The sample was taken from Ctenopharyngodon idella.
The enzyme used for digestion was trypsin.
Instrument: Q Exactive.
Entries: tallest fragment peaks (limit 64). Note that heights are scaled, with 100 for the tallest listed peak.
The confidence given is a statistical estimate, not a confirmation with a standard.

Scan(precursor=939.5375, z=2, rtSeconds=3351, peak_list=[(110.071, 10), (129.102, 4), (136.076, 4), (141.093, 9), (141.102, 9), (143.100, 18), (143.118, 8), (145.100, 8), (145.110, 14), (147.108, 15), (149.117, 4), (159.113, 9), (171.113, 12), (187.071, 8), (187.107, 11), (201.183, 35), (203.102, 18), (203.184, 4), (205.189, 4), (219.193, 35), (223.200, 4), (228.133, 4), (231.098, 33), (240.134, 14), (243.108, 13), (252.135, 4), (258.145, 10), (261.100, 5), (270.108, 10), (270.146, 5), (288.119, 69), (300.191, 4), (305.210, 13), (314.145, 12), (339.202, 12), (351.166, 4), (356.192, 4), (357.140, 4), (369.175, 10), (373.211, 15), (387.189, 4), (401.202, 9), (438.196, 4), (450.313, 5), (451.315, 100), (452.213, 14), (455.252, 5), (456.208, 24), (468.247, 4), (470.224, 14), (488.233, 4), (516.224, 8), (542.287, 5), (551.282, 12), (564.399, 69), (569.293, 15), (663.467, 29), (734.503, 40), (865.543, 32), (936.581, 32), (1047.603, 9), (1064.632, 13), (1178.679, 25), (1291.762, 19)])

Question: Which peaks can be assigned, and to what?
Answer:
internal GL-CO 143.118
internal SV-CO 159.113
internal GL 171.113
internal EG 187.071
internal SV 187.107
a2 203.102
internal LN 228.133
b2 231.098
internal GLS-H2O 240.134
internal NQ 243.108
internal GLS 258.145
b3-H2O 270.108
b3 288.119
internal LSV 300.191
intact tag 305.210
internal NQA 314.145
internal LNQ 356.192
b4 401.202
y1 451.315
b5-H2O 470.224
b5 488.233
y2 564.399
b6-H2O 569.293
y3 663.467
y4 734.503
y5 865.543
y6 936.581
y7-NH3 1047.603
y7 1064.632
y8 1178.679
y9 1291.762

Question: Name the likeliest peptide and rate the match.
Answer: TEGLSVLNQAMAVIK[iTRAQ8plex] (99%)